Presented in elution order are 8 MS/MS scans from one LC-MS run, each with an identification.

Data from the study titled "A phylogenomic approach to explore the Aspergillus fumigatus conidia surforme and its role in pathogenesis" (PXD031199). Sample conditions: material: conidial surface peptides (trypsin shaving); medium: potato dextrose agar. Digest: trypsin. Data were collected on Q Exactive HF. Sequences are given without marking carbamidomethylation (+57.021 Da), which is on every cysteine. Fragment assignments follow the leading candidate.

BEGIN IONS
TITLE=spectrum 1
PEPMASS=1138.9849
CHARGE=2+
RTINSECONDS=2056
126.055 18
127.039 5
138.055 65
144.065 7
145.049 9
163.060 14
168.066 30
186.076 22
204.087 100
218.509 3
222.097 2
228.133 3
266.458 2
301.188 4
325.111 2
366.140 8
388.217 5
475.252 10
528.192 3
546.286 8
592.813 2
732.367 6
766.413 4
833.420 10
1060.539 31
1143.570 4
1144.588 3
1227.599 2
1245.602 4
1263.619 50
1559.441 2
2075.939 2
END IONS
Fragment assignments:
y3: 301.188
y4: 388.217
y5: 475.252
y6: 546.286
y7: 732.367
y8: 833.420
b2: 228.133
ox HexNAc fragment: 138.055
ox HexNAc fragment: 144.065
ox HexNAc-2H2O: 168.066
ox HexNAc-H2O: 186.076
ox HexNAc: 204.087
ox HexHexNAc: 366.140
ox Hex2HexNAc: 528.192
Y0: 1060.539
Y1: 1263.619
First choice: N(+1216.42)ITWASSGPK
Estimated confidence: strong, 90%
Calculated monoisotopic mass: 2275.9578 Da

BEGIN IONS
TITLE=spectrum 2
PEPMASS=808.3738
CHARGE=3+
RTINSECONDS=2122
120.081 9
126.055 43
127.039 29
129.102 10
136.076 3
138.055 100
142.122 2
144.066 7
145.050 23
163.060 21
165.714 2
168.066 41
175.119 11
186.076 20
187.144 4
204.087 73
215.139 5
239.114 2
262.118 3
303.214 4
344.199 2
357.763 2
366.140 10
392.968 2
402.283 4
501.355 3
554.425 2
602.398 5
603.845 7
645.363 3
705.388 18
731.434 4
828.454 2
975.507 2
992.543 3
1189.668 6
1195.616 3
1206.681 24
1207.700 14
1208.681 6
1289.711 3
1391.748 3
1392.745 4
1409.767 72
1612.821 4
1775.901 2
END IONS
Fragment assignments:
y1: 175.119
y2: 303.214
y3: 402.283
y4: 501.355
y5: 602.398
y6: 731.434
y8: 992.543
b2: 215.139
y7-17: 828.454
b3-18: 344.199
a2: 187.144
ox HexNAc fragment: 138.055
ox HexNAc fragment: 144.066
ox HexNAc-2H2O: 168.066
ox HexNAc-H2O: 186.076
ox HexNAc: 204.087
ox HexHexNAc: 366.140
Y0(2+): 603.845
Y1(2+): 705.388
Y0: 1206.681
Y1: 1409.767
internal FN: 262.118
immonium F: 120.081
First choice: LTFN(+1216.42)ETVVKR
Estimated confidence: strong, 90%
Calculated monoisotopic mass: 2422.0997 Da

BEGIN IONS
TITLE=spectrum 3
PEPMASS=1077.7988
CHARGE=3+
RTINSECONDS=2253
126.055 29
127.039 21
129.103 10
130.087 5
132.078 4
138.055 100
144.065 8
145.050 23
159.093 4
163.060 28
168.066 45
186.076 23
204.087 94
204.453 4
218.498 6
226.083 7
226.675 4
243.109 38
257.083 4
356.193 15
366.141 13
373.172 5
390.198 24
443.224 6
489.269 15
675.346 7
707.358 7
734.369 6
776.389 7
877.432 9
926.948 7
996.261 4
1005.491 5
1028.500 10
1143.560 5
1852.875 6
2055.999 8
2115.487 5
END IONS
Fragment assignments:
y3: 390.198
y4: 489.269
y5: 675.346
y6: 776.389
y7: 877.432
y8: 1005.491
b2: 243.109
b3: 356.193
b4: 443.224
b6: 734.369
y1-18: 129.103
y1-17: 130.087
y3-17: 373.172
b2-17: 226.083
ox HexNAc fragment: 138.055
ox HexNAc fragment: 144.065
ox HexNAc-2H2O: 168.066
ox HexNAc-H2O: 186.076
ox HexNAc: 204.087
ox HexHexNAc: 366.141
Y0(2+): 926.948
Y1(2+): 1028.500
Y1: 2055.999
immonium W: 159.093
First choice: NQISKYN(+1378.48)QTTWVNEK
Estimated confidence: strong, 90%
Calculated monoisotopic mass: 3230.3872 Da
Protein: Thioredoxin reductase, putative (AFUA_5G03540, Q4WEM5)

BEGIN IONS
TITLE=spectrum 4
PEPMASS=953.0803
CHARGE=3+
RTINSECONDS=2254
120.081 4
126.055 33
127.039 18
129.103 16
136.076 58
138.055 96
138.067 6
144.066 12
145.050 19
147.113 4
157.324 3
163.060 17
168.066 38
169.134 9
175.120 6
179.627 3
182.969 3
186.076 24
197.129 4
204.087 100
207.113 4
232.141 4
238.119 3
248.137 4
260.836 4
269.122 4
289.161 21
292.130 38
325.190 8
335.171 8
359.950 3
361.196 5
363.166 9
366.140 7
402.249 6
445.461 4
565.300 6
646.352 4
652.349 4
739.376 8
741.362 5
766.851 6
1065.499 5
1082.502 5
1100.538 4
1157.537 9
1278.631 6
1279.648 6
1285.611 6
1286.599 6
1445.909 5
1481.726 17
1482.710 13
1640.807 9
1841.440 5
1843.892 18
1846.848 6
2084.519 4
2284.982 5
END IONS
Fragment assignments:
y1: 175.120
y2: 232.141
y3: 289.161
y4: 402.249
y5: 565.300
y6: 652.349
y7: 739.376
y10: 1082.502
y12: 1278.631
b3: 292.130
b4: 363.166
y10-17: 1065.499
a4: 335.171
ox HexNAc fragment: 138.055
ox HexNAc fragment: 144.066
ox HexNAc-2H2O: 168.066
ox HexNAc-H2O: 186.076
ox HexNAc: 204.087
ox HexHexNAc: 366.140
Y0: 1640.807
Y1: 1843.892
internal PV-28: 169.134
internal PV: 197.129
internal PVQ: 325.190
immonium Y: 136.076
First choice: AGYAPVQTN(+1216.42)SSYIGGR
Estimated confidence: strong, 90%
Calculated monoisotopic mass: 2856.2183 Da

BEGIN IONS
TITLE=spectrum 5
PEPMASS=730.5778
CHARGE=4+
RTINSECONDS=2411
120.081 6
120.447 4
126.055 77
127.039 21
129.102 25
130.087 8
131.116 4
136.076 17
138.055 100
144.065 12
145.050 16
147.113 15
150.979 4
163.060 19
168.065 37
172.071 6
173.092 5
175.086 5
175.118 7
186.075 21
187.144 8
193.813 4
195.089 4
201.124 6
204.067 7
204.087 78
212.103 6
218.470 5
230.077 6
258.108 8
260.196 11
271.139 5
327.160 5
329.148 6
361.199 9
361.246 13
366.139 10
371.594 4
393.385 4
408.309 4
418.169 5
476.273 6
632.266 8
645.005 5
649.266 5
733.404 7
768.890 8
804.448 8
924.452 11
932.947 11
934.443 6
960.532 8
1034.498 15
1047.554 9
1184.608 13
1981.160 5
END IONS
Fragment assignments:
y1: 147.113
y2: 260.196
y3: 361.246
y4: 476.273
y7: 733.404
y8: 804.448
y10: 960.532
y11: 1047.554
y12: 1184.608
y15(2+): 768.890
b2: 230.077
b3: 329.148
y1-18: 129.102
y1-17: 130.087
ox HexNAc fragment: 138.055
ox HexNAc fragment: 144.065
ox HexNAc-2H2O: 168.065
ox HexNAc-H2O: 186.075
ox HexNAc: 204.087
ox HexHexNAc: 366.139
Y0(2+): 932.947
Y1(2+): 1034.498
internal VT: 201.124
First choice: DN(+1054.37)VTNHHSGVAGSLDTIK
Estimated confidence: strong, 90%
Calculated monoisotopic mass: 2918.2775 Da
Protein: chitinase (AFUA_3G07160, A4D9F7)

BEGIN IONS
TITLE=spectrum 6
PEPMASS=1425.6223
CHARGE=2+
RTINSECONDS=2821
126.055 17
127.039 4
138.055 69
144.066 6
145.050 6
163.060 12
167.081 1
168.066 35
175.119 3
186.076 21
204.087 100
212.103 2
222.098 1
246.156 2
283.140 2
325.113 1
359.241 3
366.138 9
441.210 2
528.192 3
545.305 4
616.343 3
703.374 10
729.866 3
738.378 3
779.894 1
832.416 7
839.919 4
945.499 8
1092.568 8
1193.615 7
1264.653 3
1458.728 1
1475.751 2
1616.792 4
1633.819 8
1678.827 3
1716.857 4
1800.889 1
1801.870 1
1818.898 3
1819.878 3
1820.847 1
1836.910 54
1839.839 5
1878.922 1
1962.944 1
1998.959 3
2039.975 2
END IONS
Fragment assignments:
y1: 175.119
y2: 246.156
y3: 359.241
y5: 545.305
y6: 616.343
y7: 703.374
y8: 832.416
y9: 945.499
y10: 1092.568
y11: 1193.615
y12: 1264.653
y14: 1475.751
y14(2+): 738.378
b5: 441.210
y14-17: 1458.728
y14-17(2+): 729.866
ox HexNAc fragment: 138.055
ox HexNAc fragment: 144.066
ox HexNAc-2H2O: 168.066
ox HexNAc-H2O: 186.076
ox HexNAc: 204.087
ox HexHexNAc: 366.138
ox Hex2HexNAc: 528.192
Y0: 1633.819
Y1: 1836.910
Y2: 2039.975
internal PN: 212.103
internal PNA: 283.140
First choice: ASPN(+1216.42)ATFLESAGEIAR
Estimated confidence: strong, 90%
Calculated monoisotopic mass: 2849.2336 Da
Protein: Glycosyl hydrolase, putative (AFUA_2G00680, Q4WIT8)

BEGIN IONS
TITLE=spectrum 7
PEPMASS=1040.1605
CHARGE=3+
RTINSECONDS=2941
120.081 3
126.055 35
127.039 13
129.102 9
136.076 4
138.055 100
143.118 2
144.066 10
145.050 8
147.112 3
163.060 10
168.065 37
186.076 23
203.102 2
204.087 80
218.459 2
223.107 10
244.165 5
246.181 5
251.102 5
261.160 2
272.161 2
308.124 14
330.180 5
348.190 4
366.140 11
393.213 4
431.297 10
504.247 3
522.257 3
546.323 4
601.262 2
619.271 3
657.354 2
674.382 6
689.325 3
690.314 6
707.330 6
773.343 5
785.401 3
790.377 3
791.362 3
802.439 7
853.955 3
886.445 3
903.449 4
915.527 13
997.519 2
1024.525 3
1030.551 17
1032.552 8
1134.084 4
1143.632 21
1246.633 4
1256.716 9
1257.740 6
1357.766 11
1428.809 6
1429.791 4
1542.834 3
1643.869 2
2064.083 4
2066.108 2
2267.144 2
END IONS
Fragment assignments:
y1: 147.112
y2: 246.181
y4: 431.297
y5: 546.323
y6: 674.382
y7: 802.439
y8: 915.527
y9: 1030.551
y10: 1143.632
y11: 1256.716
y12: 1357.766
y13: 1428.809
y14: 1542.834
b2: 251.102
b3: 308.124
b5: 522.257
b7: 707.330
y1-18: 129.102
y6-17: 657.354
y7-17(2+): 393.213
b5-18: 504.247
b6-17: 619.271
b7-18: 689.325
b7-17: 690.314
b8-18: 790.377
b8-17: 791.362
b9-18: 903.449
a2: 223.107
ox HexNAc fragment: 138.055
ox HexNAc fragment: 144.066
ox HexNAc-2H2O: 168.065
ox HexNAc-H2O: 186.076
ox HexNAc: 204.087
ox HexHexNAc: 366.140
Y0(2+): 1032.552
Y1(2+): 1134.084
Y0: 2064.083
Y1: 2267.144
internal GLT: 272.161
immonium Y: 136.076
First choice: SYGLTN(+1054.37)ATIIDIQQDGKVK
Estimated confidence: strong, 90%
Calculated monoisotopic mass: 3117.4599 Da
Protein: Aspergillopepsin, putaitve (AFUA_7G01200, Q4WAG2)

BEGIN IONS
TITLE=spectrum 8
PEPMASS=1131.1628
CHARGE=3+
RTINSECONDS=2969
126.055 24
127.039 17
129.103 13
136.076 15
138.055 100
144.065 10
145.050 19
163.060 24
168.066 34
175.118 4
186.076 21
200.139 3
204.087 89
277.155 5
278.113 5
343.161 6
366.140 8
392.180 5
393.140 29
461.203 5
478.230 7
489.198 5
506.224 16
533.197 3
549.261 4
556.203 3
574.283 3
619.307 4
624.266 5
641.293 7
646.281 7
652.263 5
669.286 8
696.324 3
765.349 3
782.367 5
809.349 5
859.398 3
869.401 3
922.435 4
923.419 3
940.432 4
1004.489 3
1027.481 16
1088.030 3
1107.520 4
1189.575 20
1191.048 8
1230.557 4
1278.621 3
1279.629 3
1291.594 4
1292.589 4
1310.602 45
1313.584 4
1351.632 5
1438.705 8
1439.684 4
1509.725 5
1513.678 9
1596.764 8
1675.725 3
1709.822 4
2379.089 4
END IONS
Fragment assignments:
y1: 175.118
y10: 1107.520
b2: 278.113
b3: 393.140
b4: 506.224
b5: 669.286
b6: 782.367
b7: 869.401
b8: 940.432
b4-17: 489.198
b5-17: 652.263
b6-17: 765.349
b8-18: 922.435
b8-17: 923.419
a4: 478.230
a5: 641.293
ox HexNAc fragment: 138.055
ox HexNAc fragment: 144.065
ox HexNAc-2H2O: 168.066
ox HexNAc-H2O: 186.076
ox HexNAc: 204.087
ox HexHexNAc: 366.140
Y0(2+): 1088.030
Y1(2+): 1189.575
internal AK: 200.139
internal LY: 277.155
internal NDL: 343.161
internal DLY: 392.180
internal EPAY: 461.203
immonium Y: 136.076
First choice: YNDLYLSAKPGEPAYFGN(+1216.42)R
Estimated confidence: strong, 90%
Calculated monoisotopic mass: 3390.4661 Da
Protein: Cytosolic Cu/Zn superoxide dismutase, putative (AFUA_1G11640, Q4WSU0)